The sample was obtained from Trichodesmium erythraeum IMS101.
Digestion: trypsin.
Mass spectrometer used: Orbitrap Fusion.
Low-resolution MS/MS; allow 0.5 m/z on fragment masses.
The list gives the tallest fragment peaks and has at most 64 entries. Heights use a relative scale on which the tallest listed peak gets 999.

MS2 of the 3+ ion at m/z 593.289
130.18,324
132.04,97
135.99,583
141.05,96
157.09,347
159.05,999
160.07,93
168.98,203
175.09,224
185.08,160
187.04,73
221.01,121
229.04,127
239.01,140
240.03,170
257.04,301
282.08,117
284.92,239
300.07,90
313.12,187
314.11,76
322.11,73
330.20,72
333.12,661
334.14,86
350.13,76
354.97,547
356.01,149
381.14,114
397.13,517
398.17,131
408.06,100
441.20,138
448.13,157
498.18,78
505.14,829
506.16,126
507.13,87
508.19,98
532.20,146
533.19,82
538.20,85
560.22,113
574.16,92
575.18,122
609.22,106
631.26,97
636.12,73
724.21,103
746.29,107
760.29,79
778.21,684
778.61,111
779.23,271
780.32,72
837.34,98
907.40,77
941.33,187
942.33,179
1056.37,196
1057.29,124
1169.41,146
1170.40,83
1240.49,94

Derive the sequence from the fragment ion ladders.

The precursor ion (m/z 593.289, charge 3+) has a neutral mass of 1776.845 Da.

y ladder as read from the C-terminus, with water plus a proton (19.018) as the base:
y1 175.09: +156.07 = R
y3 333.12: +158.03 = perhaps A + S, or G + T (order unknown)
y4 448.13: +115.01 = D
y5 505.14: +57.01 = G
y7 778.21: +273.07 = perhaps C(+57.02) + L/I, or S + W (order unknown)
y8 941.33: +163.12 = Y
y9 1056.37: +115.04 = D
y10 1169.41: +113.04 = L/I
y11 1240.49: +71.08 = A
MH+ - last y ion: 537.36 = unidentified residues

b-ion ladder, read starting at the N-terminus, from a single proton (1.007):
b2 185.08: +184.07 = perhaps A + L/I, or P + S (order unknown)
b3 313.12: +128.04 = K/Q
b4 441.20: +128.08 = K/Q
b5 538.20: +97.00 = P
b6 609.22: +71.02 = A
b8 837.34: +228.12 = perhaps D + L/I, or E + V, or M + P, or N + N (order unknown)

Combined: (184.07 Da)(K/Q)(K/Q)PALDY(273.07 Da)GD(158.03 Da)R. These steps give only the mass of each gap. L = Leu or Ile.

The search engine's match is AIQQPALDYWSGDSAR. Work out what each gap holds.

184.07 = AI (calculated 184.121)
273.07 = WS (calculated 273.111)
158.03 = SA (calculated 158.069)
The peptide's calculated mass is 1776.843 Da.

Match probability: 99%
Peak annotations:
* 135.99 = imm(Y)
* 157.09 = a2 or y1-H2O
* 159.05 = imm(W)
* 175.09 = y1
* 185.08 = b2
* 229.04 = y2-NH3
* 313.12 = b3
* 333.12 = y3
* 441.20 = b4
* 448.13 = y4
* 505.14 = y5
* 506.16 = y5 isotope
* 538.20 = b5
* 574.16 = y6-H2O
* 575.18 = y6-NH3
* 609.22 = b6
* 760.29 = y7-H2O
* 778.21 = y7
* 837.34 = b8
* 941.33 = y8
* 1056.37 = y9
* 1057.29 = y9 isotope
* 1169.41 = y10
* 1170.40 = y10 isotope
* 1240.49 = y11